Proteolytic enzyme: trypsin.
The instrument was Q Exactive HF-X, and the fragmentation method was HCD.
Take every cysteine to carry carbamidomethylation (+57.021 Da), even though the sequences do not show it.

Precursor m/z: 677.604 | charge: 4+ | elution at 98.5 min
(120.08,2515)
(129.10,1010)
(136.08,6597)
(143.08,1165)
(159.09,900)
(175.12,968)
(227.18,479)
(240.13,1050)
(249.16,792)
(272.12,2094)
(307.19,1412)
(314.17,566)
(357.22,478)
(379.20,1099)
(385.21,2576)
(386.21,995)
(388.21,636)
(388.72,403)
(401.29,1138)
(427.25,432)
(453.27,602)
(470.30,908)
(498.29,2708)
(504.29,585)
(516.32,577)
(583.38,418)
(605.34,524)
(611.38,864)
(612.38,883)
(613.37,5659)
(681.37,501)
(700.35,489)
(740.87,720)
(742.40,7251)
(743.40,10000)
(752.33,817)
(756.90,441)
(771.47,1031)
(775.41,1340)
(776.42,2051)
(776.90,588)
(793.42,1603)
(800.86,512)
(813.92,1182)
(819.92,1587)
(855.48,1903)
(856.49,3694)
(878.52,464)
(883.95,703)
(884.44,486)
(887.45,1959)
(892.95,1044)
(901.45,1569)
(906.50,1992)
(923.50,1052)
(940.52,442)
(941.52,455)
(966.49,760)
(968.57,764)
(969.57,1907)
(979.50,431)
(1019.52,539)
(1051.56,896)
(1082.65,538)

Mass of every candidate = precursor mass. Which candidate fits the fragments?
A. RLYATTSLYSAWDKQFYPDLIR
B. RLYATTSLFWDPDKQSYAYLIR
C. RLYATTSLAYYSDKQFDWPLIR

It's A: RLYATTSLYSAWDKQFYPDLIR.

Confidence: secure
Peak identities: imm(F) 120.08 | imm(Y) 136.08 | imm(W) 159.09 | y1 175.12 | int. LI 227.18 | y5++ 307.19 | b7-H2O++ 388.21 | y6++ 388.72 | y3 401.29 | b4 504.29 | y4 516.32 | b5 605.34 | y5 613.37 | y11++ 740.87 | b7-H2O 775.41 | b7 793.42 | y13++ 819.92 | a8 878.52 | b15-H2O++ 883.95 | b15-NH3++ 884.44 | b15++ 892.95 | y14++ 901.45 | b8 906.50 | y7 923.50 | b16++ 966.49 | y8 1051.56
Probable second peptide in the scan: AAELLLPAAAAWR, 2+, precursor 676.89. Ions: b2 143.08 | b3 272.12 | b4 385.21 | b5 498.29 | b6 611.38 | y7 742.40 | y8 855.48 | y9 968.57